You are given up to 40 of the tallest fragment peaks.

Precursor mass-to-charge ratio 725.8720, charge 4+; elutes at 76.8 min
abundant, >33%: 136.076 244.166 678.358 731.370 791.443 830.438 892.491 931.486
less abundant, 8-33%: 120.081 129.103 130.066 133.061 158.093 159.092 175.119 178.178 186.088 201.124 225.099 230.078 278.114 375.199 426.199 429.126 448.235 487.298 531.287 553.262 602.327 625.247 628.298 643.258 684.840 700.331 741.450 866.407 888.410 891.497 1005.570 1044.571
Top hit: NADGQGWYNLDQGLNGIKNTPITSVPK
ID confidence: toss-up
Ions assigned: 129.103: y1-H2O, 136.076: imm. Y, 158.093: a2, 159.092: imm. W, 186.088: b2, 244.166: y2, 741.450: y7, 891.497: y17^2+
Looks chimeric with: WNTDNTLGTEITVEDQLAR (3+, m/z 726.03): 175.119: y1, 487.298: y4, 602.327: y5, 731.370: y6, 830.438: y7, 931.486: y8, 1044.571: y9

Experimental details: The peptides result from digestion with trypsin. Acquired on Orbitrap Fusion Lumos with HCD.